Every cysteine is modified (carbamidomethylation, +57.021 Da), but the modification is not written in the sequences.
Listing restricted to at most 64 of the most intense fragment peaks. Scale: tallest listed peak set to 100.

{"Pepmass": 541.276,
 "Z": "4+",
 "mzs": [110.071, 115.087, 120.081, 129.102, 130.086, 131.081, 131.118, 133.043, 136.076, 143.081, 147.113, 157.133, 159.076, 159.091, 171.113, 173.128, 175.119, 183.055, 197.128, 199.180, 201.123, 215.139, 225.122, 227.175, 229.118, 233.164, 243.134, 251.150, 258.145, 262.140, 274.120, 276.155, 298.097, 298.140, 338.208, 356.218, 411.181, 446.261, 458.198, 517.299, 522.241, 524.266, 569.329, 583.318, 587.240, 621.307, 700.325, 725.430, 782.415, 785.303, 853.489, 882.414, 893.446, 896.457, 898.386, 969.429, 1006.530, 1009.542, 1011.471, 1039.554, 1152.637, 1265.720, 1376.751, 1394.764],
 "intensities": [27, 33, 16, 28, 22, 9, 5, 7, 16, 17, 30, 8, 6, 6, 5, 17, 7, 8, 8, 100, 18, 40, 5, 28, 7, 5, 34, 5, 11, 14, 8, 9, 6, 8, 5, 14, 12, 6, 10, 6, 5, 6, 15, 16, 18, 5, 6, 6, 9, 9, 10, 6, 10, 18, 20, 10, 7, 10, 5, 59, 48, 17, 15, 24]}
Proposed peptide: AALCHLCVDILNAQHAVEK (high, 90%)
Formula: C92H152N28O28S2
Monoisotopic mass: 2161.0772 Da
Intensity explained: 27%
Bond coverage: 8 of 18
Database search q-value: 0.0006
Protein match: Alpha-soluble NSF attachment protein (LOC118277927, A0A2H1VB03)
Neutral mass: 2161.075 Da
Order not fixed by the main ion series: L3-I10, A13-Q14, A16-V17
Assigned peaks: 110.071 [imm(H)], 115.087 [a2], 129.102 [y1-H2O], 130.086 [y1-NH3], 133.043 [imm(C(cam))], 143.081 [b2], 147.113 [y1], 258.145 [y2-H2O], 276.155 [y2], 411.181 [internal-LCH], 446.261 [y4], 524.266 [internal-LCHL], 583.318 [y5], 782.415 [y7], 896.457 [y8], 1009.542 [y9]

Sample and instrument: The study's record names Spodoptera frugiperda and Trichoplusia ni. Conditions of this sample: strain: Sf21; material: cells; extract: tryptic peptides, high pH reversed-phase prefractionated; method: MaxQuant Andromeda peak list, HCD FTMS. For digestion, trypsin was used. Peaks come from MaxQuant's processed lists, in which most multiply charged fragments are given as 1+.